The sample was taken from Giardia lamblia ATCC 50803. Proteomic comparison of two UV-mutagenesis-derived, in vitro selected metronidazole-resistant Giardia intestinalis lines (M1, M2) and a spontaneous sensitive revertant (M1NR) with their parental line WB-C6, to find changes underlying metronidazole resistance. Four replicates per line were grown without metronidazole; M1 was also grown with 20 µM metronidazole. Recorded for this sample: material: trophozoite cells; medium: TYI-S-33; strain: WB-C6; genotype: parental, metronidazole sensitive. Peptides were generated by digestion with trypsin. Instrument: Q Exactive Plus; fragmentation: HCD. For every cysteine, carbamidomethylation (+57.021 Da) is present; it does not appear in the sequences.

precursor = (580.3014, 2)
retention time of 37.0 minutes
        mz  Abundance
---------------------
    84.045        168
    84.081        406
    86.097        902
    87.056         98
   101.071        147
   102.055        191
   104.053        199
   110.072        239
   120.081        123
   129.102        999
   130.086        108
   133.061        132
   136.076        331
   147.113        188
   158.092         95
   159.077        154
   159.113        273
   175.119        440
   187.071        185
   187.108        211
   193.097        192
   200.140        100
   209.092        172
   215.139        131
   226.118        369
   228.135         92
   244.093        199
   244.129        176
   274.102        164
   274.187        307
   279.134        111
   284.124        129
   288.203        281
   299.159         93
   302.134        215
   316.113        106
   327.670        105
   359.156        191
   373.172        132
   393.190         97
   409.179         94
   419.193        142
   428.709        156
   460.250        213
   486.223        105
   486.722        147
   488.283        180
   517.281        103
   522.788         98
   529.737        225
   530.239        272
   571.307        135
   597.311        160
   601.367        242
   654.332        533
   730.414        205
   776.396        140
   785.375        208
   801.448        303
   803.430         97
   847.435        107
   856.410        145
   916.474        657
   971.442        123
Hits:
- DKDAEIAELR: firm
Precursor mass error: +0.2 ppm
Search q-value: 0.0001
Measured neutral mass: 1158.588 Da
Residues the ladder does not order: A7-E8
Fragment matches: 84.045 -> Imm-E-H2O, 84.081 -> Imm-K-NH3, 86.097 -> Imm-L/I, 102.055 -> Imm-E, 158.092 -> y(1)-NH3, 175.119 -> y(1), 226.118 -> b(2)-H2O, 244.129 -> b(2), 288.203 -> y(2), 316.113 -> int DAE, 359.156 -> b(3), 488.283 -> y(4), 522.788 -> y(9)²⁺, 601.367 -> y(5), 730.414 -> y(6), 801.448 -> y(7), 916.474 -> y(8)